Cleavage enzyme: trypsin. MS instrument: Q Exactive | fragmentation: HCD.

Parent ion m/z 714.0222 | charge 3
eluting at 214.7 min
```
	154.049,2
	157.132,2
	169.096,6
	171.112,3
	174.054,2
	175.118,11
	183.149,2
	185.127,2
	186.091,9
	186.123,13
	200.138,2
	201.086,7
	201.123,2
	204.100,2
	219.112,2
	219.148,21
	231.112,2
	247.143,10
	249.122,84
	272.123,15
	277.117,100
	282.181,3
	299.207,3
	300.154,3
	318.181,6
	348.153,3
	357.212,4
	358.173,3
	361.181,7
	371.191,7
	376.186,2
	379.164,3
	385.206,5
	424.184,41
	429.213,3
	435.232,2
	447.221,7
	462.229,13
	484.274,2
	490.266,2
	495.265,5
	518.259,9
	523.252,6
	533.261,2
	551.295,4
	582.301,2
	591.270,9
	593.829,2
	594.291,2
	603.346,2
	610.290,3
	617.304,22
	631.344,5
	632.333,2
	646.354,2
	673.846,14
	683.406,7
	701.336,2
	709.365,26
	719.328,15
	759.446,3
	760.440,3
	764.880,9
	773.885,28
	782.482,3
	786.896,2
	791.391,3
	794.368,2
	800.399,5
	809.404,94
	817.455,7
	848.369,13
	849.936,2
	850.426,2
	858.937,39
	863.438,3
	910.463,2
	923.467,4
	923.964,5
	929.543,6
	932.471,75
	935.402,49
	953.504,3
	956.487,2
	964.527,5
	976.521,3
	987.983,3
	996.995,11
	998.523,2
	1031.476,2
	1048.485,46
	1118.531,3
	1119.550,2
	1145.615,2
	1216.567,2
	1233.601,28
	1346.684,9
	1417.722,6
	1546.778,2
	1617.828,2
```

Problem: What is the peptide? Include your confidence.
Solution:
1) FEFVAEAIK[Carbamidomethyl]LSEQETGER - high, 90%

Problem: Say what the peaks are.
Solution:
175.118: y(1)
361.181: y(3)
462.229: y(4)
591.270: y(5)
719.328: y(6)
848.369: y(7)
935.402: y(8)
1048.485: y(9)
1233.601: y(10)
617.304: y(10)(2+)
1346.684: y(11)
673.846: y(11)(2+)
1417.722: y(12)
709.365: y(12)(2+)
773.885: y(13)(2+)
809.404: y(14)(2+)
858.937: y(15)(2+)
932.471: y(16)(2+)
996.995: y(17)(2+)
277.117: b(2)
424.184: b(3)
523.252: b(4)
594.291: b(5)
794.368: b(7)
1216.567: y(10)-17
764.880: y(13)-18(2+)
800.399: y(14)-18(2+)
849.936: y(15)-18(2+)
850.426: y(15)-17(2+)
923.467: y(16)-18(2+)
923.964: y(16)-17(2+)
987.983: y(17)-18(2+)
249.122: a(2)
157.132: internal-AI-28
171.112: internal-VA
185.127: internal-AI
201.086: internal-AE
201.123: internal-LS
219.148: internal-FV-28
247.143: internal-FV
272.123: internal-AEA
299.207: internal-IK[Carbamidomethyl]
300.154: internal-VAE
318.181: internal-FVA
358.173: internal-EFV-18
371.191: internal-VAEA
376.186: internal-EFV
385.206: internal-AEAI
447.221: internal-EFVA

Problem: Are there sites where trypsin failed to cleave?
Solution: No missed cleavages.

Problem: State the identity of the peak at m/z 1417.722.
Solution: m/z 1417.722 represents y(12), namely the last 12 residues (AIKLSEQETGER), charge 1+.